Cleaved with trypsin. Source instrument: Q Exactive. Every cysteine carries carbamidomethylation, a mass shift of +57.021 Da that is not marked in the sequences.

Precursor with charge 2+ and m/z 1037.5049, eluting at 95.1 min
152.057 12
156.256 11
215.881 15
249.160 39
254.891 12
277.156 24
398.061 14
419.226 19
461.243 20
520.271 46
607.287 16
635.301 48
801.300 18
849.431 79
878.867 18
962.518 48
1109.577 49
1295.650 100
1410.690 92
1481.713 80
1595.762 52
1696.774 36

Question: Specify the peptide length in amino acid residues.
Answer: 19 amino acid residues.

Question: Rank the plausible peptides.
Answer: LYTTNADGEFITIDTASNK (99%)

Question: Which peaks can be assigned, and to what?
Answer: 1295.650 is y12 | 1410.690 is y13 | 1481.713 is y14 | 849.431 is y8 | 1595.762 is y15 | 1109.577 is y10 | 962.518 is y9 | 635.301 is y6 | 520.271 is y5 | 249.160 is a2 | 277.156 is b2 | 461.243 is b4-18 | 419.226 is y4

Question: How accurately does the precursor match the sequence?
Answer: Calculated m/z 1037.5024 implies an error of +2.4 ppm.

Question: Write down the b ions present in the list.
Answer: b2.

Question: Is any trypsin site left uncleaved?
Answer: It has none.

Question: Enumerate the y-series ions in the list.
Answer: y4, y5, y6, y8, y9, y10, y12, y13, y14 and y15.